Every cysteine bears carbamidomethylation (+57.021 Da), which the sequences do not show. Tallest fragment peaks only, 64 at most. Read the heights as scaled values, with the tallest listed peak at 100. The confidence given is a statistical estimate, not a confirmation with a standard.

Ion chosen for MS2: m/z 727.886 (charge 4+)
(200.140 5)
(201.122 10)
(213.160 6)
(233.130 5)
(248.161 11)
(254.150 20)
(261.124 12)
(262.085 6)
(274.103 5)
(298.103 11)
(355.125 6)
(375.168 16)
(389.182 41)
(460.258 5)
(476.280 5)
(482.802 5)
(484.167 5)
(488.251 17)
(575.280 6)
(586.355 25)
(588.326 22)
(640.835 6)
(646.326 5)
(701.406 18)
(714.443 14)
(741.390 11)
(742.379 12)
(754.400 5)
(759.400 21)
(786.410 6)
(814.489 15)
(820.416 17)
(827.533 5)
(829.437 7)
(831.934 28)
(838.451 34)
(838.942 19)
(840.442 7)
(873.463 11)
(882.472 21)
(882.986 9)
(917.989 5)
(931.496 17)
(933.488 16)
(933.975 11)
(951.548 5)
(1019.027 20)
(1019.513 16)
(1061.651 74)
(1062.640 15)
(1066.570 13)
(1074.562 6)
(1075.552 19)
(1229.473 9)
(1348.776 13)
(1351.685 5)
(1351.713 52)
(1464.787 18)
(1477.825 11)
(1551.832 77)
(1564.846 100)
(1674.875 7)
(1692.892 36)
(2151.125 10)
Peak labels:
- 248.161: y2
- 586.355: y5
- 714.443: y6
- 827.533: y7
- 482.802: y8++
- 1061.651: y9
- 1348.776: y11
- 1477.825: y12
- 1564.846: y13
- 1692.892: y14
- 882.472: y15++
- 917.989: y16++
- 1019.027: y18++
- 1075.552: y19++
- 646.326: b6
- 759.400: b7
- 1074.562: b10
- 1674.875: y14-H2O
- 838.451: y14-NH3++
- 873.463: y15-H2O++
- 1066.570: y19-H2O++
- 254.150: b3-H2O
- 741.390: b7-H2O
- 742.379: b7-NH3
- 201.122: int LS
- 233.130: int IM[Oxidation]-CO
- 261.124: int IM[Oxidation]
- 262.085: int M[Oxidation]N
- 274.103: int SDA
- 375.168: int IM[Oxidation]N
- 488.251: int IIM[Oxidation]N
- 701.406: int PHIKPQ
What it could be: {"GTIIM[Oxidation]NLLSDAAQSETWPHIKPQITK": 0.99}
Modified residues: oxidation on M5; Molecular formula: C129H210N34O40S; Monoisotopic mass: 2907.5164 Da; Intensity explained: 55%; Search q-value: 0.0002; Protein: Ketol-acid reductoisomerase, mitochondrial (SMACR_03111, A0A8S8ZUD5); Stretches of unproven order: G1-N6, S9-D10, T16-W17, P22-I24, T25-K26

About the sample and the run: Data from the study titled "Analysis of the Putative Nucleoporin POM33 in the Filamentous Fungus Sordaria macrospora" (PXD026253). The origin of the sample is Sordaria macrospora. Recorded for this sample: material: mycelium; medium: biomalt maize medium (BMM), liquid; time: 3 days growth; extract: anti-TagRFP-T pulldown, in-gel tryptic digest. The proteins had been digested by trypsin. The experiment used Q Exactive HF as its mass spectrometer. Processing: isotope clusters collapsed and converted to charge 1; other peaks left as measured.